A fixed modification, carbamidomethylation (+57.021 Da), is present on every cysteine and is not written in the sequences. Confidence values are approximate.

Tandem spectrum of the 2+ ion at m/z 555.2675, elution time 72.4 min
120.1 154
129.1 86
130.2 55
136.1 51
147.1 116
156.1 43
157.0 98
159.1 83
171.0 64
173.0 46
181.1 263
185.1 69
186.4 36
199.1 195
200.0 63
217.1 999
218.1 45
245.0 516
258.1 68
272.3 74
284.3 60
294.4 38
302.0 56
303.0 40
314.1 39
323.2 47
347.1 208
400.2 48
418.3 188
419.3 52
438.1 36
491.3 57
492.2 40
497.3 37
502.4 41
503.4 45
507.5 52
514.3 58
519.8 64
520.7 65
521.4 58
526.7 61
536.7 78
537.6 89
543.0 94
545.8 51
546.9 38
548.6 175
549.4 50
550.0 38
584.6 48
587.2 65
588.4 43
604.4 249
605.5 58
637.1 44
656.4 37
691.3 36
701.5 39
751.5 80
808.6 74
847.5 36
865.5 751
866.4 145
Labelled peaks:
| m/z | ion |
|---|---|
| 147.1 | y1 |
| 347.1 | y3 |
| 418.3 | y4 |
| 604.4 | y5 |
| 751.5 | y6 |
| 865.5 | y8 |
| 245.0 | b2 |
| 302.0 | b3 |
| 129.1 | y1-H2O |
| 400.2 | y4-H2O |
| 847.5 | y8-H2O |
| 284.3 | b3-H2O |
| 217.1 | a2 |
| 120.1 | imm(F) |
| 159.1 | imm(W) |
| 419.3 | y4 isotope |
| 605.5 | y5 isotope |
| 866.4 | y8 isotope |
Assignment: DEGGFWASLK
Reliability: secure, 99%
Mods: none; Formula: C51H72N12O16; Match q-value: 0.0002; Observed mass: 1108.520 Da; Order taken from the database: D1-E2, S8-L9

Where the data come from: The analysed material came from Methylorubrum extorquens PA1. Proteolytic enzyme: trypsin. Fragmentation by HCD; spectra measured on Orbitrap Fusion. The fragment scans are low resolution (about ±0.5 m/z).